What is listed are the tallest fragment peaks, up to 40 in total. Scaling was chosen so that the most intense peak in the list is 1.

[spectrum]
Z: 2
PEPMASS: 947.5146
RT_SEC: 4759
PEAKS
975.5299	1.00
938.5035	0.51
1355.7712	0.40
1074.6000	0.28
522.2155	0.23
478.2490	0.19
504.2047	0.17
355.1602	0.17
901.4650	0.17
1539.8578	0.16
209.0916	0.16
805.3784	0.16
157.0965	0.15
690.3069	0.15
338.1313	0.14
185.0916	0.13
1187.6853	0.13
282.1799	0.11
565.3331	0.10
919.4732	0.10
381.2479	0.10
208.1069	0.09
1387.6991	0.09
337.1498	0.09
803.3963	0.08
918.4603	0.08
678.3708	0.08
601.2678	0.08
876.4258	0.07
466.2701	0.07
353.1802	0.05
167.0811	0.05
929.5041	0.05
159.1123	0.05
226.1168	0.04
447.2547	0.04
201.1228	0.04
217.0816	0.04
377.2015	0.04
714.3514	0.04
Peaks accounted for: 377.2015 [y3], 478.2490 [y4], 678.3708 [y6], 975.5299 [y9], 1074.6000 [y10], 1187.6853 [y11], 1355.7712 [y13], 1539.8578 [y15], 226.1168 [b2], 355.1602 [b3], 208.1069 [b2-18], 209.0916 [b2-17], 337.1498 [b3-18], 338.1313 [b3-17], 522.2155 [b5-17], 690.3069 [b7-17], 803.3963 [b8-17], 938.5035 [precursor-18^2], 157.0965 [internal PS-28], 167.0811 [internal PS-18], 185.0916 [internal PS], 201.1228 [internal SL], 282.1799 [internal PAL], 353.1802 [internal PSPA], 381.2479 [internal PALV], 565.3331 [internal PSPALV]
Best hit: QPEPSPALVPSLTVTTEK
Conf.: 0.99
Modified residues: none; Molecular formula: C84H140N20O29; Precursor error: +2.7 ppm; Intensity explained: 80%; Bonds covered: 9 of 17; Protein: Protein AF-10 (Mllt10, O54826); Residues whose order the peaks leave open: Q1-P2, P4-S5, P6-A7, P10-L12, T13-V14, T16-K18

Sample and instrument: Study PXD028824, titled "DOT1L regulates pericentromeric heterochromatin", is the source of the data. Sample: Mus musculus. Experimental condition: material: embryonic stem cells. Digestion: trypsin. Tandem mass spectra were obtained on Q Exactive Plus.